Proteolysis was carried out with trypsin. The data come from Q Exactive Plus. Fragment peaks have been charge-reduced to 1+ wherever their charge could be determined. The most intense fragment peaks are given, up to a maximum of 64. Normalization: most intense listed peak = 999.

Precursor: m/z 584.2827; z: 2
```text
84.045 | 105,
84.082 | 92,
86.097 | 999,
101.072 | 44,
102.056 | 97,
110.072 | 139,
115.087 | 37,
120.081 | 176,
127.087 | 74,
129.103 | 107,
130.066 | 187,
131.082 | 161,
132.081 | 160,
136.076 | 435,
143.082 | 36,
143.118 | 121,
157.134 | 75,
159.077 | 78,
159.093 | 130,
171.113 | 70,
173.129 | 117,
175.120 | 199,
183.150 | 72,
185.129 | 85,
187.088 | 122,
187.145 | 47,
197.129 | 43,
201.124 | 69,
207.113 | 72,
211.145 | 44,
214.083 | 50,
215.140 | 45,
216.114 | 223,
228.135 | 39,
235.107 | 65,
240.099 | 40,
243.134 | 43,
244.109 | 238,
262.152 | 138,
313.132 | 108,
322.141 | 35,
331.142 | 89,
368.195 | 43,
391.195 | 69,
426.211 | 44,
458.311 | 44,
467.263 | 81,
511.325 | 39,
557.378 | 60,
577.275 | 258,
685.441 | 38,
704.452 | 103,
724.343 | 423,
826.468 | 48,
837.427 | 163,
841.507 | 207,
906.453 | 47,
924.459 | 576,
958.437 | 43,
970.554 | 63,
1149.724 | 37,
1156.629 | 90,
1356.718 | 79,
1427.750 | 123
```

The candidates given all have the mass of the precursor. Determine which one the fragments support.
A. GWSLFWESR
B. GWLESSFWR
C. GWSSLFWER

Selected: A, GWSLFWESR. b and y ions matched to peaks: 9 for A, 3 for B and 5 for C.

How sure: almost certain, 99%
Fragment assignments: 86.097: Imm-L/I, 924.459: y(7), 724.343: y(5), 577.275: y(4), 244.109: b(2), 216.114: a(2), 175.120: y(1), 120.081: Imm-F, 837.427: y(6), 262.152: y(2), 159.093: Imm-W, 173.129: int(SL-CO), 313.132: b(3)-H2O, 84.045: Imm-E-H2O, 102.056: Imm-E, 331.142: b(3), 391.195: y(3), 201.124: int(SL), 906.453: y(7)-H2O, 426.211: b(4)-H2O